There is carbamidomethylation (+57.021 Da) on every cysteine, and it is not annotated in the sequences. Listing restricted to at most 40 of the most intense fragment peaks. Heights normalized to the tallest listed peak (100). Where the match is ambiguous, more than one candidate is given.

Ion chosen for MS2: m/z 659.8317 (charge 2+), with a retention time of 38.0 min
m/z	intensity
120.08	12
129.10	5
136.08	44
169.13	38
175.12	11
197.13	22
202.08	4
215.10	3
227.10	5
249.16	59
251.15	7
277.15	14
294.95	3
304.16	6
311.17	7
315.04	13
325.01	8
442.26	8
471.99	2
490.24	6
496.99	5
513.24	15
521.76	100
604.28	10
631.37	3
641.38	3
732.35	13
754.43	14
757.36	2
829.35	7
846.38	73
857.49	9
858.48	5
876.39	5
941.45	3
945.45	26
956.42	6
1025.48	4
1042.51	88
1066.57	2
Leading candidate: YLPVNQNWER [firm]
Mods: none | Error: +1.7 ppm | Share of listed intensity explained: 81% | Protein match: DNA polymerase subunit gamma-1 (POLG, P54098) | Measured neutral mass: 1317.649 Da | Residues whose order the peaks leave open: Y1-L2
Fragment annotation:
120.08	12	?
129.10	5	?
136.08	44	imm. Y
169.13	38	internal PV-CO
175.12	11	y_1
197.13	22	internal PV
202.08	4	?
215.10	3	?
227.10	5	?
249.16	59	a_2
251.15	7	?
277.15	14	b_2
294.95	3	?
304.16	6	y_2
311.17	7	internal PVN
315.04	13	?
325.01	8	?
442.26	8	?
471.99	2	?
490.24	6	y_3
496.99	5	?
513.24	15	y_8-NH3++
521.76	100	y_8++
604.28	10	y_4
631.37	3	?
641.38	3	?
732.35	13	y_5
754.43	14	?
757.36	2	?
829.35	7	y_6-NH3
846.38	73	y_6
857.49	9	?
858.48	5	?
876.39	5	?
941.45	3	?
945.45	26	y_7
956.42	6	?
1025.48	4	y_8-NH3
1042.51	88	y_8
1066.57	2	?

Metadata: Sample organism: Homo sapiens. Fragmentation = HCD.